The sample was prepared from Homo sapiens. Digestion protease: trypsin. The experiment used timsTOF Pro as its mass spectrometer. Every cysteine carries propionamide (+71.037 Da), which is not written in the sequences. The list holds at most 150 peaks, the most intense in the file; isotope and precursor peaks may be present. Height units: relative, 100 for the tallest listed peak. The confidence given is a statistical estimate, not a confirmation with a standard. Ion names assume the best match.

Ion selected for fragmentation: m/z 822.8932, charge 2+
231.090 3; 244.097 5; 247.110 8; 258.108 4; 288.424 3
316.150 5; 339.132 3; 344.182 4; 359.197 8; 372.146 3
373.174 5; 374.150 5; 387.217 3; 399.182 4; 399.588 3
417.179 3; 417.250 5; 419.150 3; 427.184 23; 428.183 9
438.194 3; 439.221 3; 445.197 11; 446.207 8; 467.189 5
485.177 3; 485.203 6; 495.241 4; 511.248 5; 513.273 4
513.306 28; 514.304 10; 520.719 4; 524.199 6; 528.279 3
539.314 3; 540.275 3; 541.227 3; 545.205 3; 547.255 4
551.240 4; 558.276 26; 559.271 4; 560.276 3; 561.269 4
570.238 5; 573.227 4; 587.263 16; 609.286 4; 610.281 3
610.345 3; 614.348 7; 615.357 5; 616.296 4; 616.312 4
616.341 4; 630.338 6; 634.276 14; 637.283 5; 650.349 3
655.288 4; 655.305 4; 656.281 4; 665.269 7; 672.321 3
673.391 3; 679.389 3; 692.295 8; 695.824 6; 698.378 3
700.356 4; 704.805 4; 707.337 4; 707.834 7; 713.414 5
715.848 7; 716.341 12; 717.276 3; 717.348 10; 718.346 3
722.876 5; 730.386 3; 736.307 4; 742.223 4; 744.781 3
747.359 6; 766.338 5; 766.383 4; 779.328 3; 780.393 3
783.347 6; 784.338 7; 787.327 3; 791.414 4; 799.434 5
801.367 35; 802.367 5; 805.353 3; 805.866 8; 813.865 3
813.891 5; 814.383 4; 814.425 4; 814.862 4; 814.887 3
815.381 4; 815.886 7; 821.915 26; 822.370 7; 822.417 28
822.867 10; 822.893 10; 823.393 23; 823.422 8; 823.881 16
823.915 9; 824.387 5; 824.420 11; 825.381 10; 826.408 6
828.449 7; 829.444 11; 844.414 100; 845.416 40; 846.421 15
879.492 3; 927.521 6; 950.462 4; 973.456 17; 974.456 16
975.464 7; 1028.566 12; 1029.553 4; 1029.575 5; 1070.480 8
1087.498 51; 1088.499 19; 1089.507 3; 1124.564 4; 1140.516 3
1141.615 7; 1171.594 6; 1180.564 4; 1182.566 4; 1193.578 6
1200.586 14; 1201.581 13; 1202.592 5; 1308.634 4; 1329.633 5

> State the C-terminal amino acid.
R, arginine.

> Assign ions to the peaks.
547.255 = y4, 634.276 = y5 +S, 747.359 = y6 +L, 844.414 = y7 +P, 973.456 = y8 +E, 1087.498 = y9 +N, 1200.586 = y10 +L, 1329.633 = y11 +E, 715.848 = y12²⁺ +T, 316.150 = b3 +N[Deamidated]VT, 445.197 = b4 +E, 558.276 = b5 +L, 672.321 = b6 +N, 801.367 = b7 +E, 826.408 = y7-H2O, 1070.480 = y9-NH3, 1182.566 = y10-H2O, 707.337 = y12-NH3²⁺, 427.184 = b4-H2O, 540.275 = b5-H2O, 655.288 = b6-NH3, 783.347 = b7-H2O, 784.338 = b7-NH3, 813.891 = prec-H2O²⁺, 822.893 = prec²⁺, 344.182 = int. TEL, 707.834 = y12-NH3²⁺ iso1, 802.367 = b7 iso1, 845.416 = y7 iso1, 846.421 = y7 iso2, 974.456 = y8 iso1, 975.464 = y8 iso2, 1088.499 = y9 iso1, 1089.507 = y9 iso2, 1201.581 = y10 iso1, 1202.592 = y10 iso2

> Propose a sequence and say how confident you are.
N[Deamidated]VTELNEPLSNEER
Confidence in the match: very strong